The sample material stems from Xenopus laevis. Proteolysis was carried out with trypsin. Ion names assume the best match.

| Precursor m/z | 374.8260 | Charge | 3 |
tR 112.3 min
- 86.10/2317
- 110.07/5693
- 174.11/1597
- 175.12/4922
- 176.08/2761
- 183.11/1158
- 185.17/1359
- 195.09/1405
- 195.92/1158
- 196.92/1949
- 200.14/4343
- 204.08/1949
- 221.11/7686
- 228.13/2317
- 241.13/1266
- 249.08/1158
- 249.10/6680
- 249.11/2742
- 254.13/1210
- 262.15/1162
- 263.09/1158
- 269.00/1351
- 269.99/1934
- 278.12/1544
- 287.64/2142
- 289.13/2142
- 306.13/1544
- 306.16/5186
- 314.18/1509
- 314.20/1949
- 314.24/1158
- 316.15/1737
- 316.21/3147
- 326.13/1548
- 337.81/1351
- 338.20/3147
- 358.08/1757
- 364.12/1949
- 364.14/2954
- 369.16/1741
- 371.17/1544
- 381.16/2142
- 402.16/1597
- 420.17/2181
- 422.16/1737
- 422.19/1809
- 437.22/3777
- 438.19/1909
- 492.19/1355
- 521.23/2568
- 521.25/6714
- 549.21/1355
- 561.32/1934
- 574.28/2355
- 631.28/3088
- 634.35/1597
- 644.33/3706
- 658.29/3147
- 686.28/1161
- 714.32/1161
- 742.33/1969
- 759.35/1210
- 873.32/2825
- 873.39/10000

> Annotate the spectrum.
175.12,y1
306.16,y2
437.22,y3
574.28,y4
287.64,y4++
631.28,y5
316.15,y5++
759.35,y6
249.10,b2
364.12,b3
492.19,b4
549.21,b5
686.28,b6
289.13,y2-NH3
420.17,y3-NH3
742.33,y6-NH3
221.11,a2
369.16,precursor-NH3+++
381.16,HDQ internal
110.07,imm. H

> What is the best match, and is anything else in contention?
* (-17.03)-QHDQGHMMR | 0.99